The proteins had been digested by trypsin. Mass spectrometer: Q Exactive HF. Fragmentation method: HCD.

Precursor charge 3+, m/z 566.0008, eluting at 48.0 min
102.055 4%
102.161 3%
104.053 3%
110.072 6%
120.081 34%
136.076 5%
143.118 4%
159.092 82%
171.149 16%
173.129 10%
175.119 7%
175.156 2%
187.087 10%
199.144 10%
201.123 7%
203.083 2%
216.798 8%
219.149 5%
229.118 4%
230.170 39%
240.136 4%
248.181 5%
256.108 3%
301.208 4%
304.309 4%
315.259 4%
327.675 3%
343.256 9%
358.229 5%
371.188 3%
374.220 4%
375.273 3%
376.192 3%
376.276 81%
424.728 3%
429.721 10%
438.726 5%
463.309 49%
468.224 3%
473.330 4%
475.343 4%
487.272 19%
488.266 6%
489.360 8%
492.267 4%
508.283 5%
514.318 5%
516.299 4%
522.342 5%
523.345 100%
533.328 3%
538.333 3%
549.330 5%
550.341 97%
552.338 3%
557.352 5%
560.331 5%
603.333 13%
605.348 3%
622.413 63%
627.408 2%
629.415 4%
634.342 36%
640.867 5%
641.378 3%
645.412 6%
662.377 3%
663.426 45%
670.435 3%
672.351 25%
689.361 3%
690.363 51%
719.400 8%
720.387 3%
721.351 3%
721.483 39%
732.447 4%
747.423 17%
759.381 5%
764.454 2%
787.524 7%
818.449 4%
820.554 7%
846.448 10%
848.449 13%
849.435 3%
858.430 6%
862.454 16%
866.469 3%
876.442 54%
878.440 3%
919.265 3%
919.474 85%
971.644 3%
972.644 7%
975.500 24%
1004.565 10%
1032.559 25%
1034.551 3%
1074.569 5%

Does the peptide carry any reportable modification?
Yes. Present: a TMT 6/10/11-plex tag on the N-terminus and a TMT 6/10/11-plex tag on K11.

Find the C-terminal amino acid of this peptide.
K (lysine).

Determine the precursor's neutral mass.
M = (m/z − 1.00728) × 3 = 1694.981 Da.

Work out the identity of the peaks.
y1 = 376.276; y2 = 523.345; y3 = 622.413; y4 = 721.483; y5 = 820.554; b1 = 301.208; b3 = 516.299; b4 = 603.333; b5 = 690.363; b6 = 876.442; b7 = 975.500; b8 = 1074.569; y7-H2O++ = 538.333; b5-H2O = 672.351; b6-H2O = 858.430; a6 = 848.449; p-NH3+++ = 560.331; int(VV-CO) = 171.149; int(VV) = 199.144; imm(F) = 120.081; imm(W) = 159.092; whole tag = 230.170

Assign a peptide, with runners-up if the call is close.
- [+229.1629]-ATNSSWVVVFK[+229.1629] [0.99]

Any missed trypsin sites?
No site was missed.

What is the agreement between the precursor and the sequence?
The expected m/z is 565.9993, making the error +2.6 ppm.

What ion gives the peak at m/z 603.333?
m/z: 603.333 | Ion: b4 | Description: the first 4 residues (ATNS), charge 1+